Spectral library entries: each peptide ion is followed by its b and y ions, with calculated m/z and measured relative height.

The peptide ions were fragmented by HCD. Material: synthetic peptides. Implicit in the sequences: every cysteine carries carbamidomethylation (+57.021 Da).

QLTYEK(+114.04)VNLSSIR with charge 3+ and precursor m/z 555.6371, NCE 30
175.119 <120> (y1); 242.150 <130> (b2); 288.203 <50> (y2); 343.198 <50> (b3)
345.201 <20> (y6 2+); 375.235 <250> (y3); 439.224 <40> (b6 2+); 462.267 <999> (y4)
515.804 <80> (y8 2+); 575.351 <549> (y5); 580.325 <80> (y9 2+); 661.857 <110> (y10 2+)
689.394 <949> (y6); 712.381 <120> (y11 2+); 768.923 <20> (y12 2+); 788.462 <290> (y7)
1030.600 <50> (y8); 1159.643 <30> (y9)

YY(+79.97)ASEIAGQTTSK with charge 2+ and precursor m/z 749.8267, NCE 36
147.113 <80> (y1); 234.145 <150> (y2); 335.193 <170> (y3); 407.100 <999> (b2)
436.240 <280> (y4); 478.137 <390> (b3); 564.299 <60> (y5); 565.169 <90> (b4)
621.320 <380> (y6); 692.357 <490> (y7); 694.212 <60> (b5); 805.441 <240> (y8)
807.296 <10> (b6); 934.484 <110> (y9); 1021.516 <210> (y10); 1092.553 <270> (y11)
1335.583 <50> (y12)

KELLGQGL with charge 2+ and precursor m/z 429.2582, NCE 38
132.102 <999> (y1); 189.123 <609> (y2); 258.145 <250> (b2); 271.171 <30> (b5 2+)
317.182 <20> (y3); 371.229 <519> (b3); 484.313 <270> (b4); 541.334 <280> (b5)
669.393 <40> (b6); 726.414 <30> (b7)

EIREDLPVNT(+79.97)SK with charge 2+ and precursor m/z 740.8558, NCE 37
147.113 <270> (y1); 234.145 <440> (y2); 399.235 <60> (b3); 427.224 <140> (b7 2+)
643.305 <999> (b5); 756.389 <809> (b6); 853.441 <70> (b7); 952.510 <669> (b8)
1066.553 <769> (b9)

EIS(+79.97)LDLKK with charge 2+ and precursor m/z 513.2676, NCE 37
147.113 <759> (y1); 243.134 <60> (b2); 275.208 <689> (y2); 388.292 <569> (y3)
410.132 <20> (b3); 503.319 <999> (y4); 616.403 <130> (y5); 783.401 <70> (y6)

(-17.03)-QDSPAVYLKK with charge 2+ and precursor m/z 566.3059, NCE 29
147.113 <230> (y1); 227.066 <40> (b2); 275.208 <250> (y2); 314.098 <50> (b3)
388.292 <190> (y3); 409.760 <999> (y7 2+); 411.151 <390> (b4); 453.276 <410> (y8 2+)
482.188 <569> (b5); 510.790 <20> (y9 2+); 551.355 <869> (y4); 581.257 <260> (b6)
650.424 <290> (y5); 721.461 <220> (y6); 744.320 <80> (b7); 818.513 <170> (y7)
857.404 <10> (b8); 905.545 <20> (y8)

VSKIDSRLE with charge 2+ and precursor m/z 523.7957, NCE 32
148.060 <80> (y1); 187.108 <80> (b2); 315.203 <60> (b3); 393.727 <30> (b7 2+)
417.246 <20> (y3); 428.287 <100> (b4); 430.745 <519> (y7 2+); 450.269 <20> (b8 2+)
474.261 <559> (y8 2+); 504.278 <559> (y4); 543.314 <50> (b5); 619.305 <799> (y5)
732.389 <999> (y6); 860.484 <250> (y7); 947.516 <170> (y8)

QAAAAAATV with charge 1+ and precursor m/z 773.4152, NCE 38
200.103 <739> (b2); 219.134 <123> (y2); 271.140 <999> (b3); 342.177 <547> (b4)
413.214 <342> (b5); 484.251 <178> (b6); 555.289 <27> (b7)